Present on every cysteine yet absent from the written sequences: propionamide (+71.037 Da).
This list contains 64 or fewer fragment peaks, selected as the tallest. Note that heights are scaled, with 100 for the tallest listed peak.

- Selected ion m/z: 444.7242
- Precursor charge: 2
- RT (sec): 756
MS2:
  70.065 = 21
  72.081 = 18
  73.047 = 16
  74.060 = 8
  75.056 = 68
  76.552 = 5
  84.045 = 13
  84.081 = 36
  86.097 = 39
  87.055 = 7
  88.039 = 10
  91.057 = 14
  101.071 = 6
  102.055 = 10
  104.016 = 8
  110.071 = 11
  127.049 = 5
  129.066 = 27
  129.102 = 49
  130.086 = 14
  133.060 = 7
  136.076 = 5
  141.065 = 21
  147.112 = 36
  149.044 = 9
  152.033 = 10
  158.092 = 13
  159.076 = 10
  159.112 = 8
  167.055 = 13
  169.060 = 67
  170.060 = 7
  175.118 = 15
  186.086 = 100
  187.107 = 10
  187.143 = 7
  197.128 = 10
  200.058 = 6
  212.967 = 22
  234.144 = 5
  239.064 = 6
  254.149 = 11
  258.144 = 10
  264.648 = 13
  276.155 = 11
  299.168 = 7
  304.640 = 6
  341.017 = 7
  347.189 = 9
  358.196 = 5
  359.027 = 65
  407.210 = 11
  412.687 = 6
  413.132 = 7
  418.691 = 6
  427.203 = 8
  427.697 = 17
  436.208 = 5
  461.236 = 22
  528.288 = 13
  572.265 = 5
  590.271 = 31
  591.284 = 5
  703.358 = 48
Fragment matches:
84.045,E-H2O immonium
84.081,K-NH3 immonium
86.097,L/I immonium
87.055,N immonium
101.071,Q immonium
102.055,E immonium
129.102,y1-H2O
130.086,y1-NH3
147.112,y1
158.092,a2
169.060,b2-NH3
186.086,b2
258.144,y2-H2O
276.155,y2
299.168,b3
347.189,y3
407.210,y7-H2O^2
436.208,precursor-NH3^2
461.236,y4
572.265,y5-H2O
590.271,y5
703.358,y6
Likeliest peptide: GQLENAEK
Conf.: high, 99%
Monoisotopic mass: 887.4349 Da; Error: -1.1 ppm; Cleavages seen: 6 of 7; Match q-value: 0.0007; From protein: Tetratricopeptide repeat domain 19 (TTC19, A0AAA9SNM2); Protein positions: 150-157

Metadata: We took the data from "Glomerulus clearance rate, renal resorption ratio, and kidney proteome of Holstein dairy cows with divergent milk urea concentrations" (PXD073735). Organism: Bos taurus. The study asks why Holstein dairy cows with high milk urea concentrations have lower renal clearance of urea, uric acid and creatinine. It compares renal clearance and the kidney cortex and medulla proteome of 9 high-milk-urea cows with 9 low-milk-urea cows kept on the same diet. Protease for the digest: trypsin. Measurements were performed with Q Exactive HF as the instrument.